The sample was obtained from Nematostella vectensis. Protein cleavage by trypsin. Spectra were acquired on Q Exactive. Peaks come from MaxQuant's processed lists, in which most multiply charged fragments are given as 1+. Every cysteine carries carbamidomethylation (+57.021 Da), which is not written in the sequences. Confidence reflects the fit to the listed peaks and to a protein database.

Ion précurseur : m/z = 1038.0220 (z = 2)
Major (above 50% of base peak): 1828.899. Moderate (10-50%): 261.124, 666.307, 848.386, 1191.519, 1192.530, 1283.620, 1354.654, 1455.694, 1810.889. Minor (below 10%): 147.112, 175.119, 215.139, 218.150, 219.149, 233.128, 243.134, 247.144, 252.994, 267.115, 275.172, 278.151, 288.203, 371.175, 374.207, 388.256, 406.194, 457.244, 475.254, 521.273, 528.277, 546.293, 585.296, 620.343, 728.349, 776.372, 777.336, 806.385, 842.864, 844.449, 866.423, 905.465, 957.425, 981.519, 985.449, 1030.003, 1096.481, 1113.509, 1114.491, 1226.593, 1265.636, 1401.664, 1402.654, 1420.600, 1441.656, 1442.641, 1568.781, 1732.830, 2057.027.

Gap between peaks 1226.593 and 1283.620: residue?
A gap of 57.027 fits glycine (G), residue mass 57.021.

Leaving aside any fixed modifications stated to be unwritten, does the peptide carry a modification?
No.

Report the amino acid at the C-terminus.
Lysine (K).

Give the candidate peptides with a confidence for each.
FVPYLTAGIQHGCQDLGAK (99%)

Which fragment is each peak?
y1 (147.11), internal LT (215.14), y2 (218.15), a2 (219.15), internal PY-CO (233.13), b2 (247.14), internal PY (261.12), y3 (275.17), internal PYL (374.21), y4 (388.26), internal PYLT (475.25), internal PYLTA (546.29), b5 (620.34), y14++ (728.35), y15-NH3++ (776.37), y8 (848.39), y16++ (866.42), y9 (985.45), y10-NH3 (1096.48), y10 (1113.51), y11 (1226.59), y12 (1283.62), y13 (1354.65), y14 (1455.69), y15 (1568.78), y17-H2O (1810.89), y17 (1828.90)

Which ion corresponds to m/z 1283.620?
m/z 1283.620 is labelled y12, which refers to the last 12 residues (GIQHGCQDLGAK), charge 1+.

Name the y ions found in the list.
y1, y2, y3, y4, y8, y9, y10, y11, y12, y13, y14, y15, y16 and y17.

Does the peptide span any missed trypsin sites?
Count: 0.

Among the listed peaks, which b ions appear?
b2 and b5.